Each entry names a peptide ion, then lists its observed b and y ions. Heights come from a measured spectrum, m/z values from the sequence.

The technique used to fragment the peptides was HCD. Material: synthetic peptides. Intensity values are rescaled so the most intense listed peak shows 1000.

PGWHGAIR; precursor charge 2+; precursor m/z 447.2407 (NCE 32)
- 155.081[219] "b2"
- 175.119[586] "y1"
- 277.164[687] "y5++"
- 288.203[31] "y2"
- 341.161[149] "b3"
- 359.240[81] "y3"
- 370.204[167] "y6++"
- 398.714[298] "y7++"
- 416.262[961] "y4"
- 553.320[1000] "y5"
- 606.278[29] "b6"
- 739.400[261] "y6"

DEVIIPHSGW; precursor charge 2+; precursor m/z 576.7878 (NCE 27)
- 205.097[20] "y1"
- 245.077[957] "b2"
- 262.119[4] "y2"
- 292.135[2] "y5++"
- 344.145[505] "b3"
- 348.677[10] "y6++"
- 349.151[10] "y3"
- 405.219[7] "y7++"
- 454.753[36] "y8++"
- 457.229[189] "b4"
- 486.210[139] "y4"
- 570.313[18] "b5"
- 583.262[1000] "y5"
- 696.346[477] "y6"
- 804.425[3] "b7"
- 809.430[450] "y7"
- 908.499[187] "y8"
- 948.479[3] "b9"

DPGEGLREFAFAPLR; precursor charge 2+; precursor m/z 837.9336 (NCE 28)
- 175.119[9] "y1"
- 213.087[1] "b2"
- 270.108[1] "b3"
- 385.256[4] "y3"
- 399.151[1] "b4"
- 456.293[2] "y4"
- 536.757[1] "b10++"
- 553.809[1] "y9++"
- 569.257[1] "b6"
- 603.361[1] "y5"
- 638.862[20] "y11++"
- 645.809[1] "b12++"
- 674.398[1] "y6"
- 694.336[1] "b13++"
- 703.383[1] "y12++"
- 731.894[9] "y13++"
- 780.420[1000] "y14++"
- 821.467[3] "y7"
- 854.400[1] "b8"
- 950.509[2] "y8"
- 1219.574[1] "b11"
- 1290.611[3] "b12"
- 1500.748[2] "b14"

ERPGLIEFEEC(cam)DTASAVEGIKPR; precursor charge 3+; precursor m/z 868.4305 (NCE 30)
- 175.119[119] "y1"
- 272.172[423] "y2"
- 285.690[54] "y5++"
- 286.151[345] "b2"
- 350.211[106] "y6++"
- 398.222[59] "b7++"
- 399.745[158] "y7++"
- 400.267[385] "y3"
- 435.264[135] "y8++"
- 440.225[21] "b4"
- 471.756[66] "b8++"
- 478.780[213] "y9++"
- 513.351[81] "y4"
- 514.298[110] "y10++"
- 536.277[98] "b9++"
- 553.309[176] "b5"
- 564.822[104] "y11++"
- 570.372[676] "y5"
- 600.798[91] "b10++"
- 622.336[56] "y12++"
- 666.393[361] "b6"
- 680.814[47] "b11++"
- 699.415[875] "y6"
- 702.351[74] "y13++"
- 738.327[153] "b12++"
- 766.872[82] "y14++"
- 788.851[251] "b13++"
- 795.436[486] "b7"
- 798.483[650] "y7"
- 824.370[92] "b14++"
- 867.886[60] "b15++"
- 942.504[267] "b8"
- 956.552[1000] "y9"
- 969.449[37] "y17++"
- 1027.589[469] "y10"
- 1071.547[359] "b9"
- 1128.637[228] "y11"
- 1159.570[48] "y21++"
- 1200.589[330] "b10"
- 1243.664[178] "y12"
- 1360.620[73] "b11"
- 1403.695[119] "y13"
- 1475.647[175] "b12"
- 1532.737[53] "y14"
- 1576.695[52] "b13"
- 1647.732[43] "b14"

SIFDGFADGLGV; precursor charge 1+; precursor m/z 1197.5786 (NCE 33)
- 175.108[194] "y2"
- 201.123[1000] "b2"
- 288.192[178] "y3"
- 345.213[113] "y4"
- 348.192[250] "b3"
- 463.219[273] "b4"
- 520.240[497] "b5"
- 531.277[297] "y6"
- 667.309[225] "b6"
- 735.367[257] "y8"
- 738.346[192] "b7"
- 910.394[237] "b9"

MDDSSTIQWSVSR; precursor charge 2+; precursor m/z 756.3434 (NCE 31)
- 175.119[99] "y1"
- 247.075[258] "b2"
- 262.151[193] "y2"
- 361.219[112] "y3"
- 362.102[242] "b3"
- 448.251[451] "y4"
- 449.134[154] "b4"
- 536.166[23] "b5"
- 634.331[633] "y5"
- 762.389[1000] "y6"
- 875.473[580] "y7"
- 976.521[557] "y8"
- 1063.553[474] "y9"
- 1150.585[311] "y10"
- 1265.612[314] "y11"
- 1380.639[204] "y12"

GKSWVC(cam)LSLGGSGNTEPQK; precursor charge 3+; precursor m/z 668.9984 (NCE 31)
- 137.081[8] "b3++"
- 147.113[203] "y1"
- 186.124[146] "b2"
- 273.156[26] "b3"
- 275.171[46] "y2"
- 358.682[19] "y6++"
- 359.671[53] "b6++"
- 372.224[1000] "y3"
- 416.213[21] "b7++"
- 430.709[29] "y8++"
- 459.235[114] "b4"
- 459.729[68] "b8++"
- 487.731[47] "y10++"
- 501.267[118] "y4"
- 544.273[66] "y11++"
- 558.303[135] "b5"
- 602.314[190] "y5"
- 645.319[58] "b13++"
- 702.340[20] "b14++"
- 716.357[160] "y6"
- 718.334[152] "b6"
- 773.379[375] "y7"
- 831.418[149] "b7"
- 860.411[185] "y8"
- 865.912[23] "b17++"
- 917.432[293] "y9"
- 918.450[344] "b8"
- 974.454[879] "y10"
- 1031.534[63] "b9"
- 1087.538[147] "y11"
- 1088.556[97] "b10"
- 1145.577[26] "b11"
- 1174.570[90] "y12"

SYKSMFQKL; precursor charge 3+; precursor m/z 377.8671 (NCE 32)
- 132.102[847] "y1"
- 260.197[1000] "y2"
- 379.198[157] "b3"
- 388.255[203] "y3"
- 466.230[561] "b4"
- 535.324[193] "y4"
- 597.270[157] "b5"
- 753.396[224] "y6"

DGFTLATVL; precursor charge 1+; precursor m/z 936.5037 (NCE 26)
- 231.170[70] "y2"
- 320.124[94] "b3"
- 403.255[53] "y4"
- 421.172[409] "b4"
- 516.339[86] "y5"
- 534.256[805] "b5"
- 605.293[1000] "b6"
- 706.341[778] "b7"
- 805.409[322] "b8"

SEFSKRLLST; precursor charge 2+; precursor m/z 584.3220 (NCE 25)
- 120.066[45] "y1"
- 207.098[142] "y2"
- 217.082[464] "b2"
- 359.235[15] "y6++"
- 364.150[116] "b3"
- 402.751[80] "y7++"
- 424.735[28] "b7++"
- 451.182[43] "b4"
- 476.285[1000] "y8++"
- 481.277[493] "b8++"
- 524.793[312] "b9++"
- 540.806[140] "y9++"
- 589.367[183] "y5"
- 717.462[129] "y6"
- 735.378[44] "b6"
- 804.494[361] "y7"
- 848.462[77] "b7"
- 951.562[423] "y8"
- 961.547[166] "b8"
- 1048.579[16] "b9"